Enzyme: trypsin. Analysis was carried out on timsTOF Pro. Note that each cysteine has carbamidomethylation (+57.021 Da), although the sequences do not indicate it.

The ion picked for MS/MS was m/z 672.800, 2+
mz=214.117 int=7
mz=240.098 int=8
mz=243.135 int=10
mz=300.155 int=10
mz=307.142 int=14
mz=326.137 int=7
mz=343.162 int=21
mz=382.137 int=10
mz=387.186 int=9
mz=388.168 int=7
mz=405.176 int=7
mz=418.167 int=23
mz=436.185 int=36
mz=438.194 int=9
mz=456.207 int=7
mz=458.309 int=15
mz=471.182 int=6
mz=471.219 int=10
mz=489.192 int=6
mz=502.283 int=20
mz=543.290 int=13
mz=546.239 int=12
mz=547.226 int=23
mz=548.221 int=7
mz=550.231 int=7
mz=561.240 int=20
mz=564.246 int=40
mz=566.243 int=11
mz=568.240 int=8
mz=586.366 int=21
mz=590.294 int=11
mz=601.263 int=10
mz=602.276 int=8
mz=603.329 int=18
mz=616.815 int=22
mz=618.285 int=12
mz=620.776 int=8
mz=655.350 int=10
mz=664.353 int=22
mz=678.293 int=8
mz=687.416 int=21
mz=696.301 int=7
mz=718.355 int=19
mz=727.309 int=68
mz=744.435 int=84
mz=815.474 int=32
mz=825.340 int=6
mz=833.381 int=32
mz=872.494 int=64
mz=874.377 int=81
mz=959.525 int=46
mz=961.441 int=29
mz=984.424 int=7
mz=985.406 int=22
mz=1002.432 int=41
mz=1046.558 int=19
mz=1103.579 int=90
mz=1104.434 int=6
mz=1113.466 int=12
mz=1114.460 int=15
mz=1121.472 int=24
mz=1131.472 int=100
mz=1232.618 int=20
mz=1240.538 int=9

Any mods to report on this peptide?
No.

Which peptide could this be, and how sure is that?
NVEQFYQECK
Confidence: high, 99%

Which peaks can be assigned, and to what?
214.12,b2
307.14,y2
326.14,b3-NH3
343.16,b3
405.18,internal EQF
436.19,y3
471.22,b4
546.24,y4-H2O
547.23,y4-NH3
564.25,y4
566.24,y8^2+
568.24,internal EQFY
590.29,a5
601.26,b5-NH3
618.29,b5
727.31,y5
874.38,y6
984.42,y7-H2O
985.41,y7-NH3
1002.43,y7
1113.47,y8-H2O
1114.46,y8-NH3
1131.47,y8
Looks chimeric with: IEGSSGAGTQGLLR, 2+, precursor 673.36. Ions: b2 243.14, b3 300.16, b4 387.19, y4 458.31, y5 586.37, b7 602.28, y6 687.42, y7 744.44, y8 815.47, y9 872.49, y10 959.53, y11 1046.56, y12 1103.58, y13 1232.62